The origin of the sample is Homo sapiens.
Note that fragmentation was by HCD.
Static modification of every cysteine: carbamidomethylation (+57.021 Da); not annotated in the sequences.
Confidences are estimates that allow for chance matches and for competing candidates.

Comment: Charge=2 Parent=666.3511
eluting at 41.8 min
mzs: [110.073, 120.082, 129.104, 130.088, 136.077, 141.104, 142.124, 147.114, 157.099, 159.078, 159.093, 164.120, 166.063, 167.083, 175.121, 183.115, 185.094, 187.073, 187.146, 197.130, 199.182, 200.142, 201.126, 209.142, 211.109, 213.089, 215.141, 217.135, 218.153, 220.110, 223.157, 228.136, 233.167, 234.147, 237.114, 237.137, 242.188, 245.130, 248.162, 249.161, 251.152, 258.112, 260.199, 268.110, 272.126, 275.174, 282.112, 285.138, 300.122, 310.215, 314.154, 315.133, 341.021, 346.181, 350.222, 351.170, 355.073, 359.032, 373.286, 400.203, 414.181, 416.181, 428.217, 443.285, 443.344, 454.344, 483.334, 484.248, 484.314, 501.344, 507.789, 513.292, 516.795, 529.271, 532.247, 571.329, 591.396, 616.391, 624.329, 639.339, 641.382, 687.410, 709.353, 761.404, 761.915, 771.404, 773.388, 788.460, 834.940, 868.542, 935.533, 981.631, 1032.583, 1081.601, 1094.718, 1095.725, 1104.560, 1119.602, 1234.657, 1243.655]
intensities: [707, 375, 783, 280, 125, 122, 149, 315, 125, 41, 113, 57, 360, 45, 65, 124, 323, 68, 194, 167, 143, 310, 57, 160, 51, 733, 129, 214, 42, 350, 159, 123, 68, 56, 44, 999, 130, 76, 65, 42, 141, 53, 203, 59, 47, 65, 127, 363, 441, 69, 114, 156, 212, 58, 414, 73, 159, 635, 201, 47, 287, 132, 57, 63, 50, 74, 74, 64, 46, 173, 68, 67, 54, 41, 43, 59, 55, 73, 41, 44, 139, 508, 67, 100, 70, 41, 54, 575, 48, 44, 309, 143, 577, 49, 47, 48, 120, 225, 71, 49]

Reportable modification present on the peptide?
None to report.

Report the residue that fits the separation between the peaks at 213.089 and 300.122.
Gap of 87.033 observed, consistent with residue mass 87.032 for serine (S).

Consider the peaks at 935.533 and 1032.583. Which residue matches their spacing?
Between the peaks lies a gap of 97.050, matching proline (P), for which the residue mass is 97.053.

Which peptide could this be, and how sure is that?
  PDSPFTGEQLLK (high)

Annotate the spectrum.
- 147.11: y1+
- 260.20: y2+
- 373.29: y3+
- 501.34: y4+
- 687.41: y6+
- 788.46: y7+
- 935.53: y8+
- 1032.58: y9+
- 516.80: y9++
- 213.09: b2+
- 300.12: b3+
- 129.10: y1-H2O+
- 130.09: y1-NH3+
- 242.19: y2-H2O+
- 483.33: y4-H2O+
- 484.31: y4-NH3+
- 507.79: y9-H2O++
- 282.11: b3-H2O+
- 185.09: a2+
- 272.13: a3+
- 315.13: int(GEQ)
- 346.18: int(PFT)
- 416.18: int(TGEQ)
- 428.22: int(GEQL)
- 532.25: int(PFTGE)
- 120.08: imm F

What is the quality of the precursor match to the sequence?
Against the calculated m/z of 666.3457, the error is +8.1 ppm.